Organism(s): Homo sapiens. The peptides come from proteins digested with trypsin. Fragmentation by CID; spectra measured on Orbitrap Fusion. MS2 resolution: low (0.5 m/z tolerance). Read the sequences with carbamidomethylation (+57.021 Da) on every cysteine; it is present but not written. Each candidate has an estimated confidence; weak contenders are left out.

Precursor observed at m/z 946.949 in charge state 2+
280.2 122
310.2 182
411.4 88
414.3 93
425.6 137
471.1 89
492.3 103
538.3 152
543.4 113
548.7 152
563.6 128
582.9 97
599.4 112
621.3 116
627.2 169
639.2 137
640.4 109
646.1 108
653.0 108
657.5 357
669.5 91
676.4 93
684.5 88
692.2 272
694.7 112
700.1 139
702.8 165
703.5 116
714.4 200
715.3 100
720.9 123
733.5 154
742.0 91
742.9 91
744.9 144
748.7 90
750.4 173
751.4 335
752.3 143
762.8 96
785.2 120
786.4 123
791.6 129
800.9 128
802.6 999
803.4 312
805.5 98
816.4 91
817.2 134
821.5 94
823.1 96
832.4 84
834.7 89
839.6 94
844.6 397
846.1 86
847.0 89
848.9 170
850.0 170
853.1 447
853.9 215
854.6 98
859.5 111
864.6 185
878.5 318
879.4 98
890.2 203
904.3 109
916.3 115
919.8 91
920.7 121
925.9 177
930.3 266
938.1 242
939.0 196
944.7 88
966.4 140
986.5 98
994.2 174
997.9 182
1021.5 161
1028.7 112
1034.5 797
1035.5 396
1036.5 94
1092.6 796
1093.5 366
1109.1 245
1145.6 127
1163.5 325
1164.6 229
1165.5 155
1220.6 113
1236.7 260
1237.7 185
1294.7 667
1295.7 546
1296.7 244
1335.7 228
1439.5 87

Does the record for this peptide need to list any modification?
No modifications to list.

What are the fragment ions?
y_4 at 492.3, b_6 at 599.4, y_5 at 621.3, y_6 at 750.4, y_14++ at 802.6, y_15++ at 853.1, b_8 at 859.5, y_7 at 878.5, y_7 13C at 879.4, prec-H2O++ at 938.1, y_9 at 1034.5, y_9 13C at 1035.5, y_10 at 1163.5, y_10 13C at 1164.6, y_11 at 1294.7, y_11 13C at 1295.7

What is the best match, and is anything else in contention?
TSTPVIMEGVQEETDTR
Probability correct: 99%

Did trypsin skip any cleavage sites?
None present.

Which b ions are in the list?
b6 and b8.